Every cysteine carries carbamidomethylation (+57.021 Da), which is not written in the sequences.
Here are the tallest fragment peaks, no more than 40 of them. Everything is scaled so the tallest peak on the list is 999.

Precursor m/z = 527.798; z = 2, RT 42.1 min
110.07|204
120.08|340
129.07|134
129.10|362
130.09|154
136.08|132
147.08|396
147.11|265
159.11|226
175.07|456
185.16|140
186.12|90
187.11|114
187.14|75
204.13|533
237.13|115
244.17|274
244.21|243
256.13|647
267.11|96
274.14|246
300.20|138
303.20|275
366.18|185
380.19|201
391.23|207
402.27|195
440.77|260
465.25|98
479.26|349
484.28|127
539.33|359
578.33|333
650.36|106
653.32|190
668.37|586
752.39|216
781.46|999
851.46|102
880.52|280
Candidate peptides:
1) SSVLEHVVGK | 99%
Modifications: none
Chemical formula: C46H79N13O15
Cleavages seen: 9 of 9
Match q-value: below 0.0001
Organism: Entamoeba histolytica
Measured neutral mass: 1053.581 Da
Order not fixed by the main ion series: none
Fragment annotation: H immonium = 110.07, y1-H2O+ = 129.10, y1-NH3+ = 130.09, a2+ = 147.08, y1+ = 147.11, b2+ = 175.07, y2-H2O+ = 186.12, y2-NH3+ = 187.11, y2+ = 204.13, int HV = 237.13, b3-H2O+ = 256.13, int EH = 267.11, b3+ = 274.14, y3+ = 303.20, int EHV = 366.18, int LEH = 380.19, y7++ = 391.23, y4+ = 402.27, y8++ = 440.77, int EHVV = 465.25, int VLEH = 479.26, y9++ = 484.28, y5+ = 539.33, y6-H2O+ = 650.36, b6+ = 653.32, y6+ = 668.37, b7+ = 752.39, y7+ = 781.46, b8+ = 851.46, y8+ = 880.52

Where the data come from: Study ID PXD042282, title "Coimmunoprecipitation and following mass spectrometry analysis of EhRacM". The specimen is from Entamoeba histolytica HM-1:IMSS. Sample details: strain: HM-1:IMSS; material: trophozoites; genotype: empty vector (pEhEx-HA mock); treatment: DSP crosslinking; medium: BIS medium; extract: anti-HA co-immunoprecipitation eluate. Proteolysis: trypsin. These spectra were measured on Orbitrap Fusion Lumos.